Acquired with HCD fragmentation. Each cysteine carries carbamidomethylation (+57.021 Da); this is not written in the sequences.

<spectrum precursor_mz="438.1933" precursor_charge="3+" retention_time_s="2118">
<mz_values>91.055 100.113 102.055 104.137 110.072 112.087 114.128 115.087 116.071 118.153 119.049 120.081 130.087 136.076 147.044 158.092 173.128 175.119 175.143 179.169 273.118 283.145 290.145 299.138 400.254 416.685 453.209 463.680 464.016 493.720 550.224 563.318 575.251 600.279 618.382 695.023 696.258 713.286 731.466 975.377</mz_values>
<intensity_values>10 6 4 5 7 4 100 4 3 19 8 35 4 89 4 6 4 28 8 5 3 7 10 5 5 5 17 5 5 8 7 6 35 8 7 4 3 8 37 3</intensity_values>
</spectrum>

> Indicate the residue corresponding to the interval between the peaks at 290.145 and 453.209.
Here the gap is 163.064, a match for tyrosine (Y) with its residue mass of 163.063.

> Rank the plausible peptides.
  YYRDDFYDR	high, 99%

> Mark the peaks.
immonium Y = 136.076, y8(2+) = 575.251, immonium F = 120.081, y1 = 175.119, y3 = 453.209, y2 = 290.145, y7(2+) = 493.720, b5 = 713.286, y4 = 600.279, int YRDD = 550.224, y1-NH3 = 158.092, a2 = 299.138, immonium R-NH3 = 112.087, y2-NH3 = 273.118, b5-NH3 = 696.258